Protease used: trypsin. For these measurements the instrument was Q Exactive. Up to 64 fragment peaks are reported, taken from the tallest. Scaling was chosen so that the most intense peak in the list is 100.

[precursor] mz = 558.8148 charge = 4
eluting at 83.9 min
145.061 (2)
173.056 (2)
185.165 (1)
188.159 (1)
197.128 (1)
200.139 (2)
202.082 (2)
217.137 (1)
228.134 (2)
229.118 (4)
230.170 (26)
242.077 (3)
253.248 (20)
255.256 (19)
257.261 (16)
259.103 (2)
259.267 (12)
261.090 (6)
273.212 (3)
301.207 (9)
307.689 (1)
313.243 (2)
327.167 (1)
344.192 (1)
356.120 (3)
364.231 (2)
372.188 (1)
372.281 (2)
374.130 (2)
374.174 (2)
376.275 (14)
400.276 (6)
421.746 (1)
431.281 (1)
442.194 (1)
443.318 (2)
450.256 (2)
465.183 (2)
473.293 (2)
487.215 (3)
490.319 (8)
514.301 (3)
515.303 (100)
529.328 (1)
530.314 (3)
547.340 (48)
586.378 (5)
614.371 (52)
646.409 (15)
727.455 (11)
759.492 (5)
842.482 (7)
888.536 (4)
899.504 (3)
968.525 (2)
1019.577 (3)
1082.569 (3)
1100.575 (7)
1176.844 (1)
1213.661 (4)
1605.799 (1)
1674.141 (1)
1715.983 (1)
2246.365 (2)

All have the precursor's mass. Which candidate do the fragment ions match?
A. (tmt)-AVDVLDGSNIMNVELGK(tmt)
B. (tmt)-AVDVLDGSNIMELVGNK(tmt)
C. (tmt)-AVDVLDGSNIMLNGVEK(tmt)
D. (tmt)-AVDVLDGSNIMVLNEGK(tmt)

Answer: B

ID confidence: 99%
Fragment ions: int. GS (145.061), int. DG (173.056), int. NI-28 (200.139), int. SN (202.082), int. NI (228.134), int. LD (229.118), tag ion (230.170), int. GSN (259.103), int. ME (261.090), a1 (273.212), b1 (301.207), int. GSNI (372.188), a2 (372.281), int. DGSN (374.130), int. IME (374.174), y1 (376.275), b2 (400.276), y2-17 (473.293), y2 (490.319), b3 (515.303), y3-18 (529.328), y3-17 (530.314), y3 (547.340), a4 (586.378), b4 (614.371), y4 (646.409), b5 (727.455), y5 (759.492), b6 (842.482), y6 (888.536), b7 (899.504), b8-18 (968.525), y7 (1019.577), b9-18 (1082.569), b9 (1100.575), b10 (1213.661)